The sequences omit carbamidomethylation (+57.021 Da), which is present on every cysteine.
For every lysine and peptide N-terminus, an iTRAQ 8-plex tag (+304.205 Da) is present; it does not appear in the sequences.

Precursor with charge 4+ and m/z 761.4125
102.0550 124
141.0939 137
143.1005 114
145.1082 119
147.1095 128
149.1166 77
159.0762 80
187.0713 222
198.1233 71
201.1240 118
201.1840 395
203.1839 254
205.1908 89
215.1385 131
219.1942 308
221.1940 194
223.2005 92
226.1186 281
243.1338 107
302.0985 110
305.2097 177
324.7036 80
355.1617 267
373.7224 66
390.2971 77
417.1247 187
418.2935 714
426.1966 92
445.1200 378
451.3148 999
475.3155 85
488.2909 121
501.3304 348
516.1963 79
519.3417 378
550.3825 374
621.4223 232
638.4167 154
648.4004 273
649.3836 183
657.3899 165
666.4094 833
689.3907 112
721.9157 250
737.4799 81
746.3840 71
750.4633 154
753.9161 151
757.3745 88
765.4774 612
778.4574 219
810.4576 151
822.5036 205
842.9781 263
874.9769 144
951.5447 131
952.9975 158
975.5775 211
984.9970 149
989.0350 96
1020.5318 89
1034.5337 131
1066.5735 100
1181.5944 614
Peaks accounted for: y1 at 451.3148 | y2 at 550.3825 | y3 at 621.4223 | y4 at 750.4633 | y6 at 975.5775 | y6++ at 488.2909 | y9++ at 689.3907 | y10++ at 753.9161 | y11++ at 810.4576 | y12++ at 874.9769 | y14++ at 989.0350 | b1 at 418.2935 | b2 at 519.3417 | b3 at 666.4094 | b4 at 765.4774 | b5 at 822.5036 | b6 at 951.5447 | b7 at 1066.5735 | b8 at 1181.5944 | b14++ at 984.9970 | b15++ at 1034.5337 | y9-CH4SO++ at 657.3899 | y10-CH4SO++ at 721.9157 | y11-CH4SO++ at 778.4574 | y12-CH4SO++ at 842.9781 | b2-H2O at 501.3304 | b3-H2O at 648.4004 | a1 at 390.2971 | a3 at 638.4167 | a4 at 737.4799 | GE-CO internal at 159.0762 | GE internal at 187.0713 | PQ-CO internal at 198.1233 | IE-CO internal at 215.1385 | PQ internal at 226.1186 | IE internal at 243.1338 | GED internal at 302.0985 | PQE internal at 355.1617 | GEDD internal at 417.1247 | PQEA internal at 426.1966 | E immonium at 102.0550 | tag ion at 305.2097
Call: LTFVGEDDIEIEM(+15.99)RVPQEAVK [99%]
Elemental formula: C120[13C]14H220N32[15N]2O43S; Matched intensity: 76%; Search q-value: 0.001

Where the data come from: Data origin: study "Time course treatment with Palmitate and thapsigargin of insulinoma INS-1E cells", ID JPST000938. Sampled organism(s): Rattus rattus. Recorded for this sample: material: INS-1E insulinoma cells; strain: INS-1E. The protease used was trypsin. Recorded with HCD fragmentation (instrument: LTQ Orbitrap Velos).